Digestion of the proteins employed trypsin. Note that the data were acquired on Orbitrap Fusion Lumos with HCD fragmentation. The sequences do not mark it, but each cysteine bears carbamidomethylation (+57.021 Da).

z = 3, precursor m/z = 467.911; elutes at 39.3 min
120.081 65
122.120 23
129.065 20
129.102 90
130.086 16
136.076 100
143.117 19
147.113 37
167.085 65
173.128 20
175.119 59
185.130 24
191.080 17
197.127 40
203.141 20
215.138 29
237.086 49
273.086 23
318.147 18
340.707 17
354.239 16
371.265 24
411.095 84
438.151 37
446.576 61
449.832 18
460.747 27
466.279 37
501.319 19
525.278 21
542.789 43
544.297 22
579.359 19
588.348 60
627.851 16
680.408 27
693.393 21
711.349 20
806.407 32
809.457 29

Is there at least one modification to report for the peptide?
Yes. On the peptide: oxidation on M1.

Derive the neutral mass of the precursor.
1400.711 Da, from (m/z − 1.00728) × 3.

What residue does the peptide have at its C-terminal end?
R (arginine).

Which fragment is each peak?
120.081	imm(F)
136.076	imm(Y)
175.119	y1
318.147	b3
340.707	y5(2+)
446.576	p-CH4SO(3+)
460.747	y7-NH3(2+)
466.279	y3
542.789	y8(2+)
579.359	y4
627.851	y10(2+)
680.408	y5
809.457	y6

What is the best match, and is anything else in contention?
M[Oxidation]GIFQETLYKR (99%)